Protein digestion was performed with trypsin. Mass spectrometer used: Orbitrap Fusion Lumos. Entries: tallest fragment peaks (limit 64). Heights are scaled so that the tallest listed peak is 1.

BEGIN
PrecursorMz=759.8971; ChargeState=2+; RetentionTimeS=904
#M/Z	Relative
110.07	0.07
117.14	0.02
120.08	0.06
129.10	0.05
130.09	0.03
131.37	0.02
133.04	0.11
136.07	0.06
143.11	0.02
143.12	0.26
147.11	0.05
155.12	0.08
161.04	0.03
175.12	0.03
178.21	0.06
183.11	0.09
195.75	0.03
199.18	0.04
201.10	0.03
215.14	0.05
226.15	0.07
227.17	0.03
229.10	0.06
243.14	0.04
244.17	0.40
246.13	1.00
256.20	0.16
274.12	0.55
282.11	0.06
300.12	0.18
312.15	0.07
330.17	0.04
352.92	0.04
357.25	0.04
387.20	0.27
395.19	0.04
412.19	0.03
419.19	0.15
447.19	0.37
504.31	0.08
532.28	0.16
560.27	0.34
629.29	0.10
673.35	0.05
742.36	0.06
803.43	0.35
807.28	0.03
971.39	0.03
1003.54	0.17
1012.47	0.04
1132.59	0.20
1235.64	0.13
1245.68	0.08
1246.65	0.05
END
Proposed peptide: C(+57.02)LLESLPSDFIPK
Confidence in the match: 99%
PTMs: carbamidomethylation on C1
Formula: C69H111N15O21S
Neutral mass: 1517.780 Da
Stretches of unproven order: C1-L2, S5-L6, P7-D9
Peaks accounted for:
120.08: imm(F)
129.10: y1-H2O
130.09: y1-NH3
133.04: a1
147.11: y1
199.18: int LL-CO
215.14: int LE-CO
226.15: y2-H2O
227.17: int LL
243.14: int LE
244.17: y2
246.13: a2
274.12: b2
282.11: int PSD-H2O
300.12: int PSD
357.25: y3
387.20: b3
447.19: int PSDF
504.31: y4
560.27: int PSDFI
803.43: y7
1003.54: y9
1132.59: y10
1245.68: y11